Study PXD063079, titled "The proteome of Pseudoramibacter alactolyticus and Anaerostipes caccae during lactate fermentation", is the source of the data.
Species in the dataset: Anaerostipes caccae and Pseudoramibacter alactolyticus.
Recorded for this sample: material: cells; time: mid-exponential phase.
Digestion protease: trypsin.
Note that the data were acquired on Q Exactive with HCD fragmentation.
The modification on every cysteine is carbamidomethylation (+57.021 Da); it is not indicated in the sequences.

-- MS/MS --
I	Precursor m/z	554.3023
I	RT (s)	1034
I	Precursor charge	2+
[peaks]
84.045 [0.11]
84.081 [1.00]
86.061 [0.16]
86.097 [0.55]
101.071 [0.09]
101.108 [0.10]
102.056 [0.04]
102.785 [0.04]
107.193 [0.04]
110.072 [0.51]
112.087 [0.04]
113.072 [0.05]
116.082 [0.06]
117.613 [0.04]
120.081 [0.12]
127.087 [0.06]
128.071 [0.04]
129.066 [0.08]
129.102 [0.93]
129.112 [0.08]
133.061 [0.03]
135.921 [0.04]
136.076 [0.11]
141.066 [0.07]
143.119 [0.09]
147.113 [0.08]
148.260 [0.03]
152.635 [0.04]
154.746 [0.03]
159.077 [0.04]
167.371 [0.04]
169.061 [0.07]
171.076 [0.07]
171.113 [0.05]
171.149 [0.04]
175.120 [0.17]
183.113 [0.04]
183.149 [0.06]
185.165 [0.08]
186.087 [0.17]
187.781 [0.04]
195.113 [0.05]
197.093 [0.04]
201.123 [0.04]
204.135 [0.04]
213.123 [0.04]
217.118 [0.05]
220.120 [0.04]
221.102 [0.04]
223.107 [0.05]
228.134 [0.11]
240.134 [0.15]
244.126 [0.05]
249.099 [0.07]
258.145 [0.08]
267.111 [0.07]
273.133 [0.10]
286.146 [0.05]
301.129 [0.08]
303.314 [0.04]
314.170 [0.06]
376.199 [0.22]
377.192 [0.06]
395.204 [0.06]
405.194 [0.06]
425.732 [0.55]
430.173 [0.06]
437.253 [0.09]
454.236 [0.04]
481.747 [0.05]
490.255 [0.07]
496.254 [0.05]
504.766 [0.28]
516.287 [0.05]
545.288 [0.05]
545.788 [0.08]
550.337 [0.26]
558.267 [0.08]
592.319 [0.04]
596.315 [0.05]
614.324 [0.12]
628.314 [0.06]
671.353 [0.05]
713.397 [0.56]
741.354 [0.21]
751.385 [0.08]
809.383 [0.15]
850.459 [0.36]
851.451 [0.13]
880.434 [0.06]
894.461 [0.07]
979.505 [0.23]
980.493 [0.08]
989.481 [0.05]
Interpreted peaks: y3 +YRV at 437.253, y4 +I at 550.337, y5 +Y at 713.397, y6 +H at 850.459, y6 2+ at 425.732, y7 +E at 979.505, y7 2+ at 490.255, b2 +KE at 258.145, b3 +H at 395.204, b4 +Y at 558.267, b5 +I at 671.353, y7-NH3 2+ at 481.747, b2-H2O at 240.134, b3-H2O at 377.192, a1 at 101.108, precursor-NH3 2+ at 545.788, int. EHY at 430.173, Imm-E-H2O at 84.045, Imm-K-NH3 at 84.081, Imm-L/I at 86.097, Imm-E at 102.056, Imm-H at 110.072, Imm-R-NH3 at 112.087, Imm-Y at 136.076
Call: KEHYIYRV (prob. 0.99)
Modified residues: none | Chemical formula: C52H78N14O13 | Share of listed intensity explained: 47% | Cleavages seen: 5 of 7 | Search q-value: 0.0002